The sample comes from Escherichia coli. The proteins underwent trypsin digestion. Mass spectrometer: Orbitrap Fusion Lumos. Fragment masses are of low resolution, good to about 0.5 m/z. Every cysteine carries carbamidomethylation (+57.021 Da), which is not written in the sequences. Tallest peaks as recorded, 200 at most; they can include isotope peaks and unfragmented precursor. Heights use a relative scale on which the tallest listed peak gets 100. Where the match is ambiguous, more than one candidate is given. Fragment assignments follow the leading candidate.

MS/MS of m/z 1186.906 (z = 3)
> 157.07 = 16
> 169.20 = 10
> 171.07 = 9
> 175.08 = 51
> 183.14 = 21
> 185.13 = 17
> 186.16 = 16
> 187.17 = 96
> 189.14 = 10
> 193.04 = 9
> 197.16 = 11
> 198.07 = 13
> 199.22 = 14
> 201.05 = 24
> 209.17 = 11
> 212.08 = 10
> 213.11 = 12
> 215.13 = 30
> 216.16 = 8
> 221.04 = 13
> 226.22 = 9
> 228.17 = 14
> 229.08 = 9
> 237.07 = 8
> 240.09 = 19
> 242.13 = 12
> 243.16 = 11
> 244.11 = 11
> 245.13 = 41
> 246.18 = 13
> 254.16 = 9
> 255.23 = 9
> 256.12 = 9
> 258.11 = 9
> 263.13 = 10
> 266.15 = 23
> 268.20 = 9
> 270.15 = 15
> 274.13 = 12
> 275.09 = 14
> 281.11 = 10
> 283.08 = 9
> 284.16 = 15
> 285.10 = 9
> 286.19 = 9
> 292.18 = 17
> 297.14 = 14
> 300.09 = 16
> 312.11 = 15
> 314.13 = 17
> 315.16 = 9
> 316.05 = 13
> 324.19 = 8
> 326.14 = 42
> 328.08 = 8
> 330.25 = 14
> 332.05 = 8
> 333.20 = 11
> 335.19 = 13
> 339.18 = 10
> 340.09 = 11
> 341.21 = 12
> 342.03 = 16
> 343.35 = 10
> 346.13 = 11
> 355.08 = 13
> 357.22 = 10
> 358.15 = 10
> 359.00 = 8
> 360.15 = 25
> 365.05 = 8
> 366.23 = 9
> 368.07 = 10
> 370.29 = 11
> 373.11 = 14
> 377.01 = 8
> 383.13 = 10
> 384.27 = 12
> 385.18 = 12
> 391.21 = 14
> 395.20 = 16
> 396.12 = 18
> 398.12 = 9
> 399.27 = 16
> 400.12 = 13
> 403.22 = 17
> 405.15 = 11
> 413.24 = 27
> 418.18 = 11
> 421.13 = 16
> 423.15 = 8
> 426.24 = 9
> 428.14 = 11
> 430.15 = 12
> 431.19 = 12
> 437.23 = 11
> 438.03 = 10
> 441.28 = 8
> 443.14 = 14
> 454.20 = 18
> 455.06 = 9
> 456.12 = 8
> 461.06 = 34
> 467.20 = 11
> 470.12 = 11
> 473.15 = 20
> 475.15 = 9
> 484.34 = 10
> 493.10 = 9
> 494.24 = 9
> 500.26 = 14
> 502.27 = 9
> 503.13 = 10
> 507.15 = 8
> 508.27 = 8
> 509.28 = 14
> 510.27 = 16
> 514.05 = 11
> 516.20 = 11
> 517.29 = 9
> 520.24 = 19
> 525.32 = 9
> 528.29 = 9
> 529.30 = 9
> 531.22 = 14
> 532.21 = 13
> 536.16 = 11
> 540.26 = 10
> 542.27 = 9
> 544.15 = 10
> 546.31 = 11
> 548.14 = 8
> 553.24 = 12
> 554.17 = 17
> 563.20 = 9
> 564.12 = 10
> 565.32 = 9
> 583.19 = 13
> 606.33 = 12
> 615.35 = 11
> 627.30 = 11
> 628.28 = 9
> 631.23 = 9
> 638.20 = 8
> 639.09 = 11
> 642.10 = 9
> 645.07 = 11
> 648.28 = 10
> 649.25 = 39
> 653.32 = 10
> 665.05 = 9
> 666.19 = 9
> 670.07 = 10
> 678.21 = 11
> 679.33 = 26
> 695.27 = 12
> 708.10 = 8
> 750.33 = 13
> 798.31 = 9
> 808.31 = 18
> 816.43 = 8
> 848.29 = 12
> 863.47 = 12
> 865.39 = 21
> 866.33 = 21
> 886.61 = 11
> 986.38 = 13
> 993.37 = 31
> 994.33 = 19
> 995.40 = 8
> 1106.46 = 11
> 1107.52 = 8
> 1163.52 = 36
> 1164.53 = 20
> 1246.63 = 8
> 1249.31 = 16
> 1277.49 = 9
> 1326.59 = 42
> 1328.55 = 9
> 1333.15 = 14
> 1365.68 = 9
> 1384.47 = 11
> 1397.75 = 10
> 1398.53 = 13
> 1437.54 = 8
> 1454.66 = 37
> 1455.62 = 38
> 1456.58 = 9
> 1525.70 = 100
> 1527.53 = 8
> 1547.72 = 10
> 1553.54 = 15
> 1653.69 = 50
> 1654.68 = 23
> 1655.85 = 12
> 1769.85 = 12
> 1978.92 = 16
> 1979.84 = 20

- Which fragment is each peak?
  175.08 -> y1, 274.13 -> y2, 421.13 -> y3, 638.20 -> y5, 695.27 -> y6, 808.31 -> y7, 865.39 -> y8, 993.37 -> y9, 1106.46 -> y10, 1163.52 -> y11, 1326.59 -> y12, 1397.75 -> y13, 1454.66 -> y14, 1525.70 -> y15, 1653.69 -> y16, 1978.92 -> y19, 215.13 -> b2, 316.05 -> b3, 431.19 -> b4, 157.07 -> y1-H2O, 256.12 -> y2-H2O, 563.20 -> y4-H2O, 678.21 -> y6-NH3, 1437.54 -> y14-NH3, 187.17 -> a2, 994.33 -> y9 M+1, 1107.52 -> y10 M+1, 1164.53 -> y11 M+1, 1455.62 -> y14 M+1, 1654.68 -> y16 M+1, 1979.84 -> y19 M+1

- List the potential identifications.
  TLTDEDIAGYVASDEPLDKAGAYGIQGLGGCFVR
Assignment confidence: 0.99
Next best: none in contention

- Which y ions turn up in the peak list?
  y1, y2, y3, y5, y6, y7, y8, y9, y10, y11, y12, y13, y14, y15, y16 and y19.

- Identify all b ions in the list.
  b2, b3 and b4.